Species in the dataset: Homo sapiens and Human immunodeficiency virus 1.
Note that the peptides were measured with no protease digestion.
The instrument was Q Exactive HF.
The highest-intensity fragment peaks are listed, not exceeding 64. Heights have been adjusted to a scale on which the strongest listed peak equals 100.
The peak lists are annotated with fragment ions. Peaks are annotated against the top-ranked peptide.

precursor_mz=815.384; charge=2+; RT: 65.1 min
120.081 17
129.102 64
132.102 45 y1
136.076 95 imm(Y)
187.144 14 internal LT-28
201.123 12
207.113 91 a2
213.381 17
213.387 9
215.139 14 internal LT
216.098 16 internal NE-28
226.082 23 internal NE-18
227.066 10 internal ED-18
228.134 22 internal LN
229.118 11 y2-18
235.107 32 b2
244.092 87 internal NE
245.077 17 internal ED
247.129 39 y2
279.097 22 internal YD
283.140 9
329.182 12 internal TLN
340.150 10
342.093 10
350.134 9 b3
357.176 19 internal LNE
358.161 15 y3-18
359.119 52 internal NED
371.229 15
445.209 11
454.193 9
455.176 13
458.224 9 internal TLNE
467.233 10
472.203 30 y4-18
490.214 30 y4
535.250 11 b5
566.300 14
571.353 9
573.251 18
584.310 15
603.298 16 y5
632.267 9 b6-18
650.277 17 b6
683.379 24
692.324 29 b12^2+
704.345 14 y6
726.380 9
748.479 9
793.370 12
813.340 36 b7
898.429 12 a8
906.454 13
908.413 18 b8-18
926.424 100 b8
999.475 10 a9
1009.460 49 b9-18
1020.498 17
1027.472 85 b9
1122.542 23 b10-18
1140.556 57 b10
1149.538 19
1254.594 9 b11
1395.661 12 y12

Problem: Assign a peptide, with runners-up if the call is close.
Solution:
1) AYDGKDYLTLNEDL 99%

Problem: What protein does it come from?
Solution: HLA class I histocompatibility antigen, alpha chain E (HLA-E, P13747, Homo sapiens), residues 138 to 151.

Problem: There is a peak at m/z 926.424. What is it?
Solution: At m/z 926.424 the ion is b8, which denotes the first 8 residues (AYDGKDYL), charge 1+.

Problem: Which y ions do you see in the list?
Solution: y1, y2, y4, y5, y6 and y12.

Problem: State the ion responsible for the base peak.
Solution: The ion b8 accounts for m/z 926.424: the first 8 residues (AYDGKDYL), charge 1+.